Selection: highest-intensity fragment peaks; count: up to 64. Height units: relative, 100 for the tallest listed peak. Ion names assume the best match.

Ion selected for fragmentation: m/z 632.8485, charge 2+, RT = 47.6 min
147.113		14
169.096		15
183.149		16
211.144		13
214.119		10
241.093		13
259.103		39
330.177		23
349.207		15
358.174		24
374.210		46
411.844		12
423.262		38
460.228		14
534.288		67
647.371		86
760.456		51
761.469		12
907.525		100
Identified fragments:
  147.113 y1
  214.119 int NV
  241.093 b3-H2O
  259.103 b3
  330.177 a4
  349.207 y3
  358.174 b4
  534.288 y5
  647.371 y6
  760.456 y7
  907.525 y8
Proposed peptide: GSNVFIIGQTTK (99%)
Modified residues: none
Chemical formula: C56H93N15O18
Precursor mass error: +0.1 ppm
Share of listed intensity explained: 72%
Cleavages seen: 7 of 11
Observed mass: 1263.682 Da
Stretches of unproven order: G1-N3, G8-Q9

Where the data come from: Sample conditions: organism: Medusavirus; material: purified virus particles; extract: whole virion proteins, tryptic digest; genome: AP018495. Proteolytic enzyme: trypsin. Recorded on Q Exactive Plus.